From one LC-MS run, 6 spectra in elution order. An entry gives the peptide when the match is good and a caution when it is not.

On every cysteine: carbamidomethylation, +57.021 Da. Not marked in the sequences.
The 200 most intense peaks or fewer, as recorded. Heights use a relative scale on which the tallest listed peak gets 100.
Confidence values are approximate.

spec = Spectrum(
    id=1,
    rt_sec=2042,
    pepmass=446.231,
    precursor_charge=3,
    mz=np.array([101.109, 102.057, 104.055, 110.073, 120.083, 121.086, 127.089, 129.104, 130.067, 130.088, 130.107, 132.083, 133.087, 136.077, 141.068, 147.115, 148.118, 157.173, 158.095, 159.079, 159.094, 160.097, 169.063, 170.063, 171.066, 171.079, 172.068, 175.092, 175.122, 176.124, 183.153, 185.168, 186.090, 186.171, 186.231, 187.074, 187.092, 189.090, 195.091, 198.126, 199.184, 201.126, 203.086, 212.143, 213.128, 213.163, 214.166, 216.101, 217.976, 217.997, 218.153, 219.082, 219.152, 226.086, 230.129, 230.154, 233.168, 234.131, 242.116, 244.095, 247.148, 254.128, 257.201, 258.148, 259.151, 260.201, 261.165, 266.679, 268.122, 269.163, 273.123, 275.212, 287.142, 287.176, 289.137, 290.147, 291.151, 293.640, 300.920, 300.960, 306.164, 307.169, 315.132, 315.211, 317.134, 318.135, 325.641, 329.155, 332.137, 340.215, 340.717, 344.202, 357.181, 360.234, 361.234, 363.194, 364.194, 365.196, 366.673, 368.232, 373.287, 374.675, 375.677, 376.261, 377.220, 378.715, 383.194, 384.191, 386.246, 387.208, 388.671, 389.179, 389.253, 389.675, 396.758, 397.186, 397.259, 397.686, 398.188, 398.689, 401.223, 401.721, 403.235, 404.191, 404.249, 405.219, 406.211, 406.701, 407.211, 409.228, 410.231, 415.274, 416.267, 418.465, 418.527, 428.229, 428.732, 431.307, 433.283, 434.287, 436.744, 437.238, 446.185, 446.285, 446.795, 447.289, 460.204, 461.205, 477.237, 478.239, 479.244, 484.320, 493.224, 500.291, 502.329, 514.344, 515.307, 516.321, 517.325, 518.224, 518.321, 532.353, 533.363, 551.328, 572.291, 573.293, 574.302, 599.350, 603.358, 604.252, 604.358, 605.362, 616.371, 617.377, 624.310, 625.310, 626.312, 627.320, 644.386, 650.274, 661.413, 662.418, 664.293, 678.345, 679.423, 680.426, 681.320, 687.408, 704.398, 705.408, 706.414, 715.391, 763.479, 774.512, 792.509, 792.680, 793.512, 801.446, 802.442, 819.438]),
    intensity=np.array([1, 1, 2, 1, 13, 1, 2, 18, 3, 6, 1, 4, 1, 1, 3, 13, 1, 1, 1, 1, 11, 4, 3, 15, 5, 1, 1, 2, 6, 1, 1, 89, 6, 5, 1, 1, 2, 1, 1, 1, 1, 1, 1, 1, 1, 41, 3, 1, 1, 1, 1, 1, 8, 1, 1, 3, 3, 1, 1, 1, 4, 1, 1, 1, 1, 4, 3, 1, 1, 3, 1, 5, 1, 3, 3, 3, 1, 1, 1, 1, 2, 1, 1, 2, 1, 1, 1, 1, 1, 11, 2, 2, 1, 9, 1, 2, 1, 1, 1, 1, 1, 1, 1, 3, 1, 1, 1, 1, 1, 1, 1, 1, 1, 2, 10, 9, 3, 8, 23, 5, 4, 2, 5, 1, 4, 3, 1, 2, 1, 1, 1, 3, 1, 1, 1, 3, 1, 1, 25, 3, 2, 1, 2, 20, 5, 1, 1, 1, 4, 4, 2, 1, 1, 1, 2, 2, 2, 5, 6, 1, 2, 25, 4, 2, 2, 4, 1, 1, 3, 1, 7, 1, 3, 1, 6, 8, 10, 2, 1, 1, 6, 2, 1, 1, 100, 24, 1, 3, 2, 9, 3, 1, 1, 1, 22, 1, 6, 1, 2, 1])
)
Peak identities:
129.104 → y1-H2O
147.115 → y1
186.090 → b3-NH3++
130.088 → y1-NH3
260.201 → y2
687.408 → y6
616.371 → y5
502.329 → y4
104.055 → imm. M
802.442 → y7
102.057 → imm. E
373.287 → y3
148.118 → y1 13C
325.641 → b5++
650.274 → b5
268.122 → b4++
101.109 → imm. K
599.350 → y5-NH3
130.107 → y1-H2O 13C
518.224 → b4-NH3
484.320 → y4-H2O
Leading candidate: MKQM[Oxidation]DANEIIK
Match confidence: fair
Could also be: M[Oxidation]KQMDANEIIK - speculative
The site of the modification is ambiguous.
Looks chimeric with: VLFVGTKK (2+), giving b2 213.163, y2 275.212, b3 360.234, y3 376.261, y4 433.283, b5 516.321, y5 532.353, b6 617.377, y6 679.423, y7 792.509

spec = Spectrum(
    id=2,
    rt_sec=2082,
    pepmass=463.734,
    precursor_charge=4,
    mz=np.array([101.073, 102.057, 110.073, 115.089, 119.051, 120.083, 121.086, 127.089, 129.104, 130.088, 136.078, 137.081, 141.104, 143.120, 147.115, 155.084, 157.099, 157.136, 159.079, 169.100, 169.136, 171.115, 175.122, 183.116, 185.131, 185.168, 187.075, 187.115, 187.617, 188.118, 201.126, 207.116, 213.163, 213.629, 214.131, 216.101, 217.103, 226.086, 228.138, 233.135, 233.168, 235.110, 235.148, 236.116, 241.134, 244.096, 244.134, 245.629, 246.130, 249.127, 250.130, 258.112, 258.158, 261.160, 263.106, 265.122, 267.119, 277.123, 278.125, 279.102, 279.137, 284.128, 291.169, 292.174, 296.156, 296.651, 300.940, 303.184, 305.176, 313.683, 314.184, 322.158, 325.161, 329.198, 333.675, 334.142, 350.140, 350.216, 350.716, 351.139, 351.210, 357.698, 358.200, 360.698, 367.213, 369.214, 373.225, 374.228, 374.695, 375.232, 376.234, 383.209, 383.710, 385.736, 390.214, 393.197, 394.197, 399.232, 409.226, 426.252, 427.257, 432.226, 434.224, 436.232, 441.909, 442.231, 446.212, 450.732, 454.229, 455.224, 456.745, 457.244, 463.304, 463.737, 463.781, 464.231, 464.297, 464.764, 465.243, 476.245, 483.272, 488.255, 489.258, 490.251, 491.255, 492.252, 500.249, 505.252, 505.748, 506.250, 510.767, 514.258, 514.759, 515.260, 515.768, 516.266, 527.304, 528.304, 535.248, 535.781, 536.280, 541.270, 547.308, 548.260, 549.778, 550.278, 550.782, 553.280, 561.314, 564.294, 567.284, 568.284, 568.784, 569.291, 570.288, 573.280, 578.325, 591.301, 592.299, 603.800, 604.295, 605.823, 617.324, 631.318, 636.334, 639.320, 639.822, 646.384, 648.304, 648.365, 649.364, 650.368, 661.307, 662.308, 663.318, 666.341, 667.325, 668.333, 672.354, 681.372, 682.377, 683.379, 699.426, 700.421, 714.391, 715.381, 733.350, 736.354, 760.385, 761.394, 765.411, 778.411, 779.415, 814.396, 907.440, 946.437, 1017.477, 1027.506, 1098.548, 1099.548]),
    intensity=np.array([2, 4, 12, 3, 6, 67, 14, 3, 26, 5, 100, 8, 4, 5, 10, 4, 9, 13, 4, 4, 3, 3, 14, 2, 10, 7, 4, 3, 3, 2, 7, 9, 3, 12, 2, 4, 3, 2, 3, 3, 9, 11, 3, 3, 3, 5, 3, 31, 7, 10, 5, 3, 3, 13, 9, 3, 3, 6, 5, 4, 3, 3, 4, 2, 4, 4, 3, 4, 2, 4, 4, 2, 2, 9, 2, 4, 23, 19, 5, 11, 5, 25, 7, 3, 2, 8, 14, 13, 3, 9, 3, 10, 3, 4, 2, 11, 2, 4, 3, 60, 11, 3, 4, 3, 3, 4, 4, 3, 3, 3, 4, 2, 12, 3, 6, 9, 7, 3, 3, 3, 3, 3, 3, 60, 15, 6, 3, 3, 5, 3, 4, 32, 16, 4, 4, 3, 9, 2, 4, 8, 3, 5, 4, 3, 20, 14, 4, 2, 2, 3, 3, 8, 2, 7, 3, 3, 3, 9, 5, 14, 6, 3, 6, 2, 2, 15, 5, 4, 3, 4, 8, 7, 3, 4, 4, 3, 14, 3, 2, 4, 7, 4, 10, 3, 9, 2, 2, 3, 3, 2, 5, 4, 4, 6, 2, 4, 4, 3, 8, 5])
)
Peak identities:
136.078 → imm. Y
120.083 → imm. F
426.252 → y4-CH4SO
490.251 → y4
514.258 → b9++
245.629 → y4++
129.104 → internal GV-CO
350.140 → internal DAY
549.778 → b10++
514.759 → b9++ 13C
491.255 → y4 13C
175.122 → y1
550.278 → b10++ 13C
121.086 → imm. F 13C
110.073 → imm. H
213.629 → y4-CH4SO++
393.197 → y3
427.257 → y4-CH4SO 13C
235.110 → internal AY
383.209 → b7++
329.198 → y3-CH4SO
263.106 → internal FD
527.304 → y5-CH4SO
591.301 → y5
157.099 → internal GV
207.116 → internal AY-CO
1098.548 → b10
137.081 → imm. Y 13C
246.130 → y4++ 13C
505.748 → b9-NH3++
765.411 → b7
1099.548 → b10 13C
541.270 → b10-NH3++
296.156 → b5-H2O++
334.142 → internal FDA
515.260 → b9++ 13C2
187.075 → internal DA
550.782 → b10++ 13C2
141.104 → internal PA-CO
159.079 → internal DA-CO
456.745 → b8++
535.248 → y9-H2O++
296.651 → b5-NH3++
169.100 → internal PA
383.710 → b7++ 13C
666.341 → b6
1027.506 → b9
241.134 → b4++
236.116 → internal AY 13C
506.250 → b9-NH3++ 13C
258.158 → y2-CH4SO
505.252 → b9-H2O++
265.122 → internal YT
736.354 → y6-H2O
374.695 → b7-NH3++
322.158 → y2
457.244 → b8++ 13C
214.131 → y4-CH4SO++ 13C
325.161 → b6-NH3++
101.073 → imm. Q
333.675 → b6++
367.213 → b3
528.304 → y5-CH4SO 13C
394.197 → y3 13C
Leading candidate: KTHNQGVFDAYTPAM[Oxidation]R
Match confidence: firm
Elemental formula: C80H122N24O25S
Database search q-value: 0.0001

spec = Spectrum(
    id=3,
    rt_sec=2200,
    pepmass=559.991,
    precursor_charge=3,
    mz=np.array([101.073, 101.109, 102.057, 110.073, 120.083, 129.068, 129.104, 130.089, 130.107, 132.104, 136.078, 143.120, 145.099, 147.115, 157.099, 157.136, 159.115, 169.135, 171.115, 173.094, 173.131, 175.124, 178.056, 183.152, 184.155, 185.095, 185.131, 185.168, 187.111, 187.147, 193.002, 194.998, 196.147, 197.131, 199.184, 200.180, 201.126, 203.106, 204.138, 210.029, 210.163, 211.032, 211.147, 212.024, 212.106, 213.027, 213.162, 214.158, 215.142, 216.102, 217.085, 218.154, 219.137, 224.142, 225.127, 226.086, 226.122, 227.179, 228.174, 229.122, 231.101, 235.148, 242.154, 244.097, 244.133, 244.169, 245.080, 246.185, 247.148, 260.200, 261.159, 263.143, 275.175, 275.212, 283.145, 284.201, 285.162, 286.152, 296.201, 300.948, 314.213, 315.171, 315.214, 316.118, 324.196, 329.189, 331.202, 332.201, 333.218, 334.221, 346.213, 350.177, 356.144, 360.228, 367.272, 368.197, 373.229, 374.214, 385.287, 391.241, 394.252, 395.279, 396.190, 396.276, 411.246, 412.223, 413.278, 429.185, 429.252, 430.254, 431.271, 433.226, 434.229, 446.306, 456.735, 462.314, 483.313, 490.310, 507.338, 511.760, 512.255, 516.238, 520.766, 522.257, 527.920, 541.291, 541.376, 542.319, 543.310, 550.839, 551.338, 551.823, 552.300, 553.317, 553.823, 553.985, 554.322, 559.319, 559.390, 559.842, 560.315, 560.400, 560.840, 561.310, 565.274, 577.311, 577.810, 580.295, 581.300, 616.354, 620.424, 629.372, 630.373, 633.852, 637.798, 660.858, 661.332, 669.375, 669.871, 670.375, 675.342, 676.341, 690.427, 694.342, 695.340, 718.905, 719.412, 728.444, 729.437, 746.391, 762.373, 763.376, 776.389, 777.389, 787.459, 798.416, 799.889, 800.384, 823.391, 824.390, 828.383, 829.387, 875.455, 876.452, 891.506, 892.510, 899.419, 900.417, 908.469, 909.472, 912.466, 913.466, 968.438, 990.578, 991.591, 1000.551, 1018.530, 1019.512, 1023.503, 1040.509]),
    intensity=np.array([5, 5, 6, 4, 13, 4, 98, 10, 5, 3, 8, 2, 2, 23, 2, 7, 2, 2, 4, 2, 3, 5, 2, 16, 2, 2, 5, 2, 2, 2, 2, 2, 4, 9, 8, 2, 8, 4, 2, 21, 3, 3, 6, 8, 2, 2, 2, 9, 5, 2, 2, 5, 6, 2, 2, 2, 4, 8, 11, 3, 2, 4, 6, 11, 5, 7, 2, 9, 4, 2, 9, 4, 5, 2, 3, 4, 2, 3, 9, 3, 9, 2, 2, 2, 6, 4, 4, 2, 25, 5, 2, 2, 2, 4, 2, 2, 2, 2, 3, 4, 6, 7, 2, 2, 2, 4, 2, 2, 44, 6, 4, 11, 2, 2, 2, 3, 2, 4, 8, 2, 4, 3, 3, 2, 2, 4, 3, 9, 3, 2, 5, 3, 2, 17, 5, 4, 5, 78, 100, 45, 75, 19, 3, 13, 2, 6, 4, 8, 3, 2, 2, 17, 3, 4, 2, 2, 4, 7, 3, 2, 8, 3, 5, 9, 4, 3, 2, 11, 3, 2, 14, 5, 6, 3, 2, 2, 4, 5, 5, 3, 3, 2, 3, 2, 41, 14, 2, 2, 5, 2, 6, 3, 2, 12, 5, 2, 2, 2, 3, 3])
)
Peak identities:
129.104 → y1-H2O
147.115 → y1
130.089 → y1-NH3
214.158 → a2
507.338 → b5-H2O
669.375 → y6
242.154 → b2
912.466 → y8
102.057 → imm. E
394.252 → b4-H2O
577.311 → y10++
324.196 → b3-NH3
554.322 → parent-H2O+++ 13C
101.073 → a1
130.107 → y1-H2O 13C
101.109 → imm. K
553.985 → parent-H2O+++
577.810 → y10++ 13C
512.255 → y9-NH3++
110.073 → imm. H
633.852 → y11++
520.766 → y9++
1023.503 → y9-NH3
913.466 → y8 13C
718.905 → y13++
275.212 → y2
670.375 → y6 13C
719.412 → y13++ 13C
225.127 → b2-NH3
620.424 → b6-H2O
511.760 → y9-H2O++
456.735 → y8++
798.416 → y7
224.142 → b2-H2O
660.858 → y12-NH3++
483.313 → y4
Leading candidate: QIVAIIQNEDAAHKK
Match confidence: good
Elemental formula: C73H124N22O23
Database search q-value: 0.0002
Looks chimeric with: KVYVSIPNAK (2+), giving y2 218.154, b2 228.174, b3 391.241, y4 429.252, b4 490.310, y6 629.372, b6 690.427, y7 728.444, y8 891.506, y9 990.578

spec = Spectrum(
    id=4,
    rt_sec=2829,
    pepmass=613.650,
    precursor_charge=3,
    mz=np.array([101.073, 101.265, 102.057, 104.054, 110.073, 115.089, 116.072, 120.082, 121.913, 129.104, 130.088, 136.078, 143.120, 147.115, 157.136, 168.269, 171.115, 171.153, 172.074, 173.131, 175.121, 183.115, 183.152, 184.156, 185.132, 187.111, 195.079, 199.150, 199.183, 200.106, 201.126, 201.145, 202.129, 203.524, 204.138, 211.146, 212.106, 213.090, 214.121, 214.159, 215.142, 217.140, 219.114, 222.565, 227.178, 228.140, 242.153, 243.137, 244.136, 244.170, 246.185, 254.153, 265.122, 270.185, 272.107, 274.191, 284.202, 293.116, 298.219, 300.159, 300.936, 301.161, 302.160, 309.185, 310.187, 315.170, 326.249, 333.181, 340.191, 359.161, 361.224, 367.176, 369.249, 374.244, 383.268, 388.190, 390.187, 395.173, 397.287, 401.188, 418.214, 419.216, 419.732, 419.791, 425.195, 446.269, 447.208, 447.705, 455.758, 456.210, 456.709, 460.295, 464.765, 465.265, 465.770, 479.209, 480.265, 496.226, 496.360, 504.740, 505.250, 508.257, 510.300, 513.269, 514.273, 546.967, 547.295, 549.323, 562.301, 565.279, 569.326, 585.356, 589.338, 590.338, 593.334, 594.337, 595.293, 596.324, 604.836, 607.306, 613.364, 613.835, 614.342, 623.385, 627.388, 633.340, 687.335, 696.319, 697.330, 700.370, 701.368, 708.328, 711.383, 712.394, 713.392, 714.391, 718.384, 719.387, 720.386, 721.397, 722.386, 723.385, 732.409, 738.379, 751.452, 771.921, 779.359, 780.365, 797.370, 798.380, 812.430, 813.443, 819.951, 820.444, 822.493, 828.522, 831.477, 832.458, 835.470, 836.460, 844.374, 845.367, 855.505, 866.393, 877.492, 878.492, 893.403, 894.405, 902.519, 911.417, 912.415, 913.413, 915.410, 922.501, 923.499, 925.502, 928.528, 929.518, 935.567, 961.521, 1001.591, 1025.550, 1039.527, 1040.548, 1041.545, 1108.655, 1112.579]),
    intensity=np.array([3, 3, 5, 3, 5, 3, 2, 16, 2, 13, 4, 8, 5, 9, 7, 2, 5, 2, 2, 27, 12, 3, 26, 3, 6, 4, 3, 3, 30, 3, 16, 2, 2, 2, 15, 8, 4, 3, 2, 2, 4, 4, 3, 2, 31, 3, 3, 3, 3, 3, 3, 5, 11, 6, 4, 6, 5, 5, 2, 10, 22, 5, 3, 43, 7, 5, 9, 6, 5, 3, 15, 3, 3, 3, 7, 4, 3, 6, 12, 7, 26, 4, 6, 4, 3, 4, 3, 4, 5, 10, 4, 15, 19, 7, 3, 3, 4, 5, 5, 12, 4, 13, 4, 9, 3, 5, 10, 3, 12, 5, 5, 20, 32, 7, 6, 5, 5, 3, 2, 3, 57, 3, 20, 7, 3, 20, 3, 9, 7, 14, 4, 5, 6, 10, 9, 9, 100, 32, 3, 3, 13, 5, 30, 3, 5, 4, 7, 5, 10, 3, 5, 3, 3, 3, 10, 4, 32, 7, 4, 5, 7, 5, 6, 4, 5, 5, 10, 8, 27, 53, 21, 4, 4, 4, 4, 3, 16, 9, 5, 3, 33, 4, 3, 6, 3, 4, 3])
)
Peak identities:
718.384 → y6
911.417 → b9
719.387 → y6 13C
589.338 → y5
831.477 → y7
912.415 → b9 13C
464.765 → y8++
928.528 → y8
460.295 → y4
361.224 → y3
700.370 → y6-H2O
508.257 → b5
504.740 → b10++
175.121 → y1
797.370 → b8
456.210 → b9++
893.403 → b9-H2O
696.319 → b7
513.269 → y9-NH3++
894.405 → b9-H2O 13C
779.359 → b8-H2O
465.265 → y8++ 13C
590.338 → y5 13C
395.173 → b4
274.191 → y2
780.365 → b8-H2O 13C
110.073 → imm. H
102.057 → imm. E
340.191 → internal PIE
496.226 → b10-NH3++
565.279 → b6
455.758 → y8-H2O++
456.709 → b9++ 13C
480.265 → a5
913.413 → b9 13C2
701.368 → y6-H2O 13C
1025.550 → y9-NH3
104.054 → imm. M
115.089 → a2
720.386 → y6 13C2
367.176 → a4
447.208 → b9-H2O++
302.160 → internal IGM
390.187 → b8-H2O++
465.770 → y8++ 13C2
798.380 → b8 13C
Leading candidate: AADHIGMTNPIEEVSVR
Match confidence: firm
Elemental formula: C77H127N23O27S
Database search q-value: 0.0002
Looks chimeric with: IIVAVVASNVSR (2+), giving b2 227.178, b3 326.249, b4 397.287, b5 496.360, y5 562.301, y6 633.340, y7 732.409, y9 902.519, y10 1001.591

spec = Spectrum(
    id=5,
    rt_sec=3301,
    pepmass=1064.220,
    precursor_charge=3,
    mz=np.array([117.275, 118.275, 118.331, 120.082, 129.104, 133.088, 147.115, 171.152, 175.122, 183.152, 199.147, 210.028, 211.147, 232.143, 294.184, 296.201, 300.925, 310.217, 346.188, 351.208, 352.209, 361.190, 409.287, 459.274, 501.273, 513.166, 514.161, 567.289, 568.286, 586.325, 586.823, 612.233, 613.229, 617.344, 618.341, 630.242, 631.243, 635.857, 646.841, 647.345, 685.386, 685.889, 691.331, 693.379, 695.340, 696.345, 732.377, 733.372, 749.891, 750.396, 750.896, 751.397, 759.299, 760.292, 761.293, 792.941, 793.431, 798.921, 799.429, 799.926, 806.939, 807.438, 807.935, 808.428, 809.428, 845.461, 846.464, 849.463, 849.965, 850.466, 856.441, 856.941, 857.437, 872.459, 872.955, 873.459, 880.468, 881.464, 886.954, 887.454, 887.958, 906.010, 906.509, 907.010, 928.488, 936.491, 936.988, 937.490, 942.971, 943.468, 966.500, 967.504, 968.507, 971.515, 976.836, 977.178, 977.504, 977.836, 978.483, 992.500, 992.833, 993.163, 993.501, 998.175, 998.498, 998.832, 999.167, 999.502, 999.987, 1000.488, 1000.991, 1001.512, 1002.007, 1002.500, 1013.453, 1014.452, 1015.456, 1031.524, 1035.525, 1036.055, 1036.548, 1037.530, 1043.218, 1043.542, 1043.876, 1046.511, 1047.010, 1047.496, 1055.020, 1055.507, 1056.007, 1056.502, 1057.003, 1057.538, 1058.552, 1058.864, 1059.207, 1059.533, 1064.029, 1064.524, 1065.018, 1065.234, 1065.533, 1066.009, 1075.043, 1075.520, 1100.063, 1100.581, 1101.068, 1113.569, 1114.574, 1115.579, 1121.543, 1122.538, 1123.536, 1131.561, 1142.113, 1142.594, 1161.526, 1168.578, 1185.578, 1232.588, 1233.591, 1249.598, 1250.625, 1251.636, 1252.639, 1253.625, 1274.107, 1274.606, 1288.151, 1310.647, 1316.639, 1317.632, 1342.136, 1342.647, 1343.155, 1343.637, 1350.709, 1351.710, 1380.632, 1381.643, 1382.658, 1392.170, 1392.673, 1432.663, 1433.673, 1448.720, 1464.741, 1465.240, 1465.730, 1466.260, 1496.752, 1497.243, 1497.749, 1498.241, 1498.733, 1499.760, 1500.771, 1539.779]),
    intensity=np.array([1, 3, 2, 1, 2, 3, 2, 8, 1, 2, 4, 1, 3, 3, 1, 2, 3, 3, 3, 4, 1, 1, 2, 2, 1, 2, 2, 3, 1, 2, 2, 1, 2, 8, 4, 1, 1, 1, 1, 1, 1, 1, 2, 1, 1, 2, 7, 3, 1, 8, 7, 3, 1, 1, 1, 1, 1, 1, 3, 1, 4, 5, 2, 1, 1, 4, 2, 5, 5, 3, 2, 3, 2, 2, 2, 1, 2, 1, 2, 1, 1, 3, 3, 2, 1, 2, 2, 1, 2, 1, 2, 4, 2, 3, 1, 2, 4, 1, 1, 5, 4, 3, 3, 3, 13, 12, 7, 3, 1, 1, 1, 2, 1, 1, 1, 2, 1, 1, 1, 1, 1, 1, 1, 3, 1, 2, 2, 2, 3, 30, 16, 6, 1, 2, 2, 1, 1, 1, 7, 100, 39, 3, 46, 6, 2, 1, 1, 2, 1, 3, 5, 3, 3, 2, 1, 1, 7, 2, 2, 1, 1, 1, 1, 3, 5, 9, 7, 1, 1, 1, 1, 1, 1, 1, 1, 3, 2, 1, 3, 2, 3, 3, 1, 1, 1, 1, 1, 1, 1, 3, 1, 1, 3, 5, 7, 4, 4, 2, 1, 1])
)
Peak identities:
171.152 → a2
617.344 → y6
732.377 → y7
1497.749 → y26++ 13C2
849.965 → b15++ 13C
992.500 → y9
849.463 → b15++
1497.243 → y26++ 13C
199.147 → b2
845.461 → y8
1498.241 → y26++ 13C3
232.143 → y2
1121.543 → y10
1380.632 → y12
906.509 → b16++ 13C
346.188 → y3
998.175 → y26+++
993.501 → y9 13C
850.466 → b15++ 13C2
310.217 → internal VPI
906.010 → b16++
1249.598 → y11
1381.643 → y12 13C
1496.752 → y26++
409.287 → b4
1122.538 → y10 13C
846.464 → y8 13C
907.010 → b16++ 13C2
459.274 → y4
1058.552 → parent-NH3+++
1499.760 → b27-H2O++
296.201 → b3
1057.538 → y10-CH4SO
1382.658 → y12 13C2
175.122 → y1
1316.639 → y12-CH4SO
1123.536 → y10 13C2
685.889 → b12++ 13C
1342.136 → y23++
1317.632 → y12-CH4SO 13C
1233.591 → y11-NH3 13C
685.386 → b12++
1232.588 → y11-NH3
Leading candidate: VVPIVHNRPIEDVNDIMQEM[Oxidation]IDGTINGR
Match confidence: firm
Elemental formula: C135H224N40O45S2
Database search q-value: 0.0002
Looks chimeric with: ENGDDVFVHFSAIQSEGFK (2+), giving y1 147.115, y2 294.184, y3 351.208, y5 567.289, b6 630.242, y7 808.428, y9 966.500, b9 1013.453, y10 1113.569, y11 1250.625

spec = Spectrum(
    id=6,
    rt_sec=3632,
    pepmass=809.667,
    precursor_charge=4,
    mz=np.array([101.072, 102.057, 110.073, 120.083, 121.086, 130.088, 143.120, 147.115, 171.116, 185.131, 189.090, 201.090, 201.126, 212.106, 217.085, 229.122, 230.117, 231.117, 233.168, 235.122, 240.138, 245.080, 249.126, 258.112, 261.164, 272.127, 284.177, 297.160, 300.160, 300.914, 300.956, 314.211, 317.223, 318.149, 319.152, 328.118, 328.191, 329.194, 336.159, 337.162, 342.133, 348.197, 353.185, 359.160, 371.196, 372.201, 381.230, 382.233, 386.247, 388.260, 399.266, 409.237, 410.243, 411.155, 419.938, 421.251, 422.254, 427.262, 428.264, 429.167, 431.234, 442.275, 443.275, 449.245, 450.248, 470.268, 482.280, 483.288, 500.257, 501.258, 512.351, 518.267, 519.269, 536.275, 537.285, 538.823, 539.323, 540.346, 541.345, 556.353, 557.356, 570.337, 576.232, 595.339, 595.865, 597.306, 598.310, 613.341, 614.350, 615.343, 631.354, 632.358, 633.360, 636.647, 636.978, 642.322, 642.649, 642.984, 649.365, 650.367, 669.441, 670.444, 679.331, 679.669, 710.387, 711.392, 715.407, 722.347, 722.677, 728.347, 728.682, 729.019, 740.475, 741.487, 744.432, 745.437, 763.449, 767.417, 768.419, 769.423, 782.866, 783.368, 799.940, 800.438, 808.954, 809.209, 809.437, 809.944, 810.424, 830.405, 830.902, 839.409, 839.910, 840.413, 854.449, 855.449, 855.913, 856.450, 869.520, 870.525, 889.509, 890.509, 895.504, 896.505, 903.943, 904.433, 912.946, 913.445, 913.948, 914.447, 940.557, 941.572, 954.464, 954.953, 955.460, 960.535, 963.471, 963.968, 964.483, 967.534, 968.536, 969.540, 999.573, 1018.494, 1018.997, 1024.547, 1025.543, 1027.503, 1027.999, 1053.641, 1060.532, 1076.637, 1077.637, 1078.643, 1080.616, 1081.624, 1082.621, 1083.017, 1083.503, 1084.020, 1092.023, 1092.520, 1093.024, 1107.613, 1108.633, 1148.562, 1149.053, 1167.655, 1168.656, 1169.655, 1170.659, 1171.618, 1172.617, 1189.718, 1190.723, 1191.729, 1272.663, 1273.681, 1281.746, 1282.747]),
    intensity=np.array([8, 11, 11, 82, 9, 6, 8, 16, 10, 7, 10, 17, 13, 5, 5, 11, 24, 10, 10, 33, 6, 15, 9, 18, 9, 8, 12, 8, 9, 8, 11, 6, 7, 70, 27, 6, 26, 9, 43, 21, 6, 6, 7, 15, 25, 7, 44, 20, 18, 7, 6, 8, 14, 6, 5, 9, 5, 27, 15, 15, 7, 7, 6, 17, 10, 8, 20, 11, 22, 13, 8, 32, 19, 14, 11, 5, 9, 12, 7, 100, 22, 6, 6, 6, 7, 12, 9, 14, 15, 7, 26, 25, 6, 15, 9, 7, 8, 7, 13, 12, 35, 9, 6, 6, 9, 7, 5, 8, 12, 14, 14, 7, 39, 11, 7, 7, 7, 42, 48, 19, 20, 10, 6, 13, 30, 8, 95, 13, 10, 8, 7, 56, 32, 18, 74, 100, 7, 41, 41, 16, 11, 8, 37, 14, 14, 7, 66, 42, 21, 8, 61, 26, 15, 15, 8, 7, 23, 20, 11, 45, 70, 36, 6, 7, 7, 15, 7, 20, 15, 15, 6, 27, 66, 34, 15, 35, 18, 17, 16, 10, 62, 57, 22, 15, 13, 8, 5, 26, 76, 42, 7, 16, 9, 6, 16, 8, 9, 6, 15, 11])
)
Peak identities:
556.353 → y6
120.083 → imm. F
912.946 → b15++
1092.023 → b18++
940.557 → y10
1092.520 → b18++ 13C
839.409 → b14++
913.445 → b15++ 13C
869.520 → y9
740.475 → y8
669.441 → y7
235.122 → b2
839.910 → b14++ 13C
371.196 → internal QEI
963.471 → b16++
557.356 → y6 13C
1093.024 → b18++ 13C2
913.948 → b15++ 13C2
782.866 → b13++
482.280 → internal IRPD
963.968 → b16++ 13C
1027.503 → b17++
840.413 → b14++ 13C2
1083.017 → b18-H2O++
1083.503 → b18-NH3++
870.525 → y9 13C
147.115 → y1
954.953 → b16-NH3++
359.160 → internal TQE
1027.999 → b17++ 13C
954.464 → b16-H2O++
1053.641 → y11
903.943 → b15-H2O++
728.347 → b18+++
728.682 → b18+++ 13C
410.243 → internal PAAGI
483.288 → internal IRPD 13C
110.073 → imm. H
102.057 → imm. E
783.368 → b13++ 13C
539.323 → y6-NH3
670.444 → y7 13C
121.086 → imm. F 13C
297.160 → internal PAAG
101.072 → imm. Q
914.447 → b15++ 13C3
272.127 → internal AEA
642.649 → b16+++
830.405 → b14-H2O++
955.460 → b16-NH3++ 13C
1148.562 → b19++
388.260 → y4
317.223 → y3
904.433 → b15-NH3++
1018.997 → b17-H2O++ 13C
729.019 → b18+++ 13C2
442.275 → y5-NH3
830.902 → b14-H2O++ 13C
1018.494 → b17-H2O++
372.201 → internal QEI 13C
353.185 → internal QEI-H2O
642.984 → b16+++ 13C
130.088 → y1-NH3
240.138 → internal PAA
342.133 → internal PDE
Leading candidate: HPETNEVM[Oxidation]IRPDELFTQEIAEAIPAAGIK
Match confidence: good
Elemental formula: C142H227N37O47S
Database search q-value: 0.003
Looks chimeric with: DETTFEPVEYFIK (2+), giving b2 245.080, y4 570.337, y7 895.504, y8 1024.547, y9 1171.618, y10 1272.663

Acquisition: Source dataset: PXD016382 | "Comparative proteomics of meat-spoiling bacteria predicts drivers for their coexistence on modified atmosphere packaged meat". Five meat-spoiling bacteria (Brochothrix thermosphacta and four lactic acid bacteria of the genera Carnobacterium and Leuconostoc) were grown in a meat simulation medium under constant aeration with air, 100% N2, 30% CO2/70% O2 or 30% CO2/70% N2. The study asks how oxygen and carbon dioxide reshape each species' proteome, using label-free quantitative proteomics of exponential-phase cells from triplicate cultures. The sample: material: bacterial cells; medium: meat simulation medium; time: exponential growth phase. Protein digestion was performed with trypsin. Recorded with HCD fragmentation (instrument: Q Exactive HF-X).